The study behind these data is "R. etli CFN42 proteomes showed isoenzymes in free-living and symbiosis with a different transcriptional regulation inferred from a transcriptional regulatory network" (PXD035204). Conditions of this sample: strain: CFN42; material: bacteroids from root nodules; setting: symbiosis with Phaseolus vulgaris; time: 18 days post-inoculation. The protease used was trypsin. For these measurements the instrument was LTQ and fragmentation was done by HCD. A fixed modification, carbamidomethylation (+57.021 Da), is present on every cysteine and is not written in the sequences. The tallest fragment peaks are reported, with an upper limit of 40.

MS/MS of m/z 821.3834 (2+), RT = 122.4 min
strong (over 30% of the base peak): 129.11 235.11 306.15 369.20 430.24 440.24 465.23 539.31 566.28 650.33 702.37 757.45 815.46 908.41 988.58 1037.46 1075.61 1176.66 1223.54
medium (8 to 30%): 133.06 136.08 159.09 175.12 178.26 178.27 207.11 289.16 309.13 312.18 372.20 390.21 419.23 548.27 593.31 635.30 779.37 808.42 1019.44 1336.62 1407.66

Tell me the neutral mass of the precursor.
First m/z − 1.00728, then × 2: 1640.752 Da.

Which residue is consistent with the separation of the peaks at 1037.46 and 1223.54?
Taking the difference yields 186.08, in agreement with tryptophan (W), residue mass 186.08.

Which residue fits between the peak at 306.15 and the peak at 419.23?
Gap: 113.08 | Match: leucine or isoleucine (L/I) | Residue mass: 113.08

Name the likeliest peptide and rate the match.
1. AYALWEEEGYPTGR (prob. 99%)

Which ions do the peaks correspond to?
175.12 y1, 430.24 y4, 593.31 y5, 650.33 y6, 779.37 y7, 908.41 y8, 1037.46 y9, 1223.54 y10, 1336.62 y11, 1407.66 y12, 235.11 b2, 306.15 b3, 419.23 b4, 1019.44 y9-H2O, 207.11 a2, 136.08 immonium Y, 159.09 immonium W

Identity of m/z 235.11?
It is b2 at m/z 235.11: the first 2 residues (AY), charge 1+.